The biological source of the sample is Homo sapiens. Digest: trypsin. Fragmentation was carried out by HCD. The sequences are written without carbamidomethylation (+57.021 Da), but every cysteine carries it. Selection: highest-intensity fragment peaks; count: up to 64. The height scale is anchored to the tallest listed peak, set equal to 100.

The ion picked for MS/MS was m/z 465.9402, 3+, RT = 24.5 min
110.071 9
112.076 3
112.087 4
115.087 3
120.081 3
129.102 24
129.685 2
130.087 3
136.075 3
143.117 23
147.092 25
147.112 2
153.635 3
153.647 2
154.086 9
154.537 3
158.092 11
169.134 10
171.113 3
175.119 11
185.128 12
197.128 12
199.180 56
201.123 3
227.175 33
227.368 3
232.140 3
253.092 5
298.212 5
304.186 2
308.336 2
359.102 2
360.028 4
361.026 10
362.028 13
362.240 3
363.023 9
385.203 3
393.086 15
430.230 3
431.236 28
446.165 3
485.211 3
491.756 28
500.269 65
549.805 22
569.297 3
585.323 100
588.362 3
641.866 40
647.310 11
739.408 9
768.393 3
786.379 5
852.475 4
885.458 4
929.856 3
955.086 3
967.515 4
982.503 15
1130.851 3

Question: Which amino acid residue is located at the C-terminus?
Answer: Arginine, R.

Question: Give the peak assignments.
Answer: {"175.119": "y1 +R", "232.140": "y2 +G", "431.236": "y4 +AQ", "647.310": "y6 +TD", "500.269": "y9^2 +PVR", "549.805": "y10^2 +V", "585.323": "y11^2 +A", "641.866": "y12^2 +L", "227.175": "b2 +IL", "298.212": "b3 +A", "158.092": "y1-17", "786.379": "y7-17", "885.458": "y8-17", "982.503": "y9-17", "491.756": "y9-17^2", "199.180": "a2", "143.117": "internal AV-28", "169.134": "internal VP-28", "171.113": "internal AV", "185.128": "internal LA", "197.128": "internal VP", "112.087": "imm(R-17)"}

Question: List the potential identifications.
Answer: ILAVPVRTDAQGR [secure]

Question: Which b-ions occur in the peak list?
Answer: b2 and b3.

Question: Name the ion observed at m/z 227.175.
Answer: m/z 227.175 = b2; the first 2 residues (IL), charge 1+.

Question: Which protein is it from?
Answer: A disintegrin and metalloproteinase with thrombospondin motifs 2 (ADAMTS2, O95450), residues 57 to 69.

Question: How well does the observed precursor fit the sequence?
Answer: The m/z calculates to 465.9404, so the error is -0.4 ppm.